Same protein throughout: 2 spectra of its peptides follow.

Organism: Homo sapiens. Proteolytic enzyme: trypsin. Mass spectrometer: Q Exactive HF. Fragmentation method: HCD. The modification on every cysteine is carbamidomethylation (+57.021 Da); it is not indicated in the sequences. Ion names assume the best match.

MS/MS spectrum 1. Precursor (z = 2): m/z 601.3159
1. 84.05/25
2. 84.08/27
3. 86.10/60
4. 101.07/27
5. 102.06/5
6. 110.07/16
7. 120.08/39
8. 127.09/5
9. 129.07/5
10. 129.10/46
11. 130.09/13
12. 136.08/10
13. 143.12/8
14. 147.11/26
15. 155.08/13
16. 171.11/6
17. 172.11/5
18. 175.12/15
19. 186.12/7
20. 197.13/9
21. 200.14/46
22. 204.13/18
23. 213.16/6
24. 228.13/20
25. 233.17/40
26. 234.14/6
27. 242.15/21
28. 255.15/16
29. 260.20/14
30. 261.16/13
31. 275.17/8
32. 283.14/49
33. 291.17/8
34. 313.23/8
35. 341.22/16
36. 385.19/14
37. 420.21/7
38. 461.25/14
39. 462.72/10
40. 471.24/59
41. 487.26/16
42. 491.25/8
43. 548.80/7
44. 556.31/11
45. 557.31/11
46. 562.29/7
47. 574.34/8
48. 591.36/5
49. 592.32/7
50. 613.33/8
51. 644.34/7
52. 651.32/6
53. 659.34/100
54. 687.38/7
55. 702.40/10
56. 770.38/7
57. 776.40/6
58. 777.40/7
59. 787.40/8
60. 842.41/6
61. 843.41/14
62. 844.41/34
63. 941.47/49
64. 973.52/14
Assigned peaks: 147.11 = y1; 204.13 = y2; 291.17 = y3; 420.21 = y4; 491.25 = y5; 562.29 = y6; 659.34 = y7; 787.40 = y8; 844.41 = y9; 941.47 = y10; 471.24 = y10 2+; 261.16 = b2; 129.10 = y1-H2O; 130.09 = y1-NH3; 186.12 = y2-H2O; 770.38 = y8-NH3; 385.19 = y8-H2O 2+; 462.72 = y10-NH3 2+; 233.17 = a2; 127.09 = internal-PG-CO; 155.08 = internal-PG; 283.14 = internal-PGQ; 84.05 = imm E-H2O; 84.08 = imm K-NH3; 86.10 = imm L/I; 101.07 = imm Q; 102.06 = imm E; 120.08 = imm F
Candidate: LFPGQPAAESGK (99%)

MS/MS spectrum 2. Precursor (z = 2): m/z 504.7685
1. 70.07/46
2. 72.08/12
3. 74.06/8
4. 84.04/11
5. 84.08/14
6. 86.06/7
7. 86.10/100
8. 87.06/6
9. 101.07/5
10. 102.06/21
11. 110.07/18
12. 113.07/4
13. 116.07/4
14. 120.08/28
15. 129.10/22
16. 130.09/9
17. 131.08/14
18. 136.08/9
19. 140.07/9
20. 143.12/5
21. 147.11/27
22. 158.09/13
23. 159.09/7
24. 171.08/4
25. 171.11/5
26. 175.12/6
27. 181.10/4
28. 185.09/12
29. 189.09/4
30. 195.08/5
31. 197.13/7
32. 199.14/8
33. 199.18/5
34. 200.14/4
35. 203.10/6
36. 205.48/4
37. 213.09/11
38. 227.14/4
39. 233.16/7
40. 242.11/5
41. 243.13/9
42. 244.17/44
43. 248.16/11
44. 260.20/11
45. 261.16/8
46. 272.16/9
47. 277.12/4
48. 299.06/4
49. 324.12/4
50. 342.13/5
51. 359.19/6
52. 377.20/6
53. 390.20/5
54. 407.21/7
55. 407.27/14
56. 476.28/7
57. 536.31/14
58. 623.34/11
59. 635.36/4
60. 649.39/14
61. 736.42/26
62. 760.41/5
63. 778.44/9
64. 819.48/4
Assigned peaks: 147.11 = y1; 260.20 = y2; 407.27 = y3; 536.31 = y4; 649.39 = y5; 778.44 = y6; 129.10 = y1-H2O; 130.09 = y1-NH3; 213.09 = b2-H2O; 342.13 = b3-H2O; 102.06 = a1; 203.10 = a2; 390.20 = internal-LEF; 74.06 = imm T; 84.04 = imm E-H2O; 84.08 = imm K-NH3; 86.10 = imm L/I; 120.08 = imm F
Candidate: ETELEFLK (99%)

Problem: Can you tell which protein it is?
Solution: Tyrosine-protein phosphatase non-receptor type 13 (PTPN13, Q12923).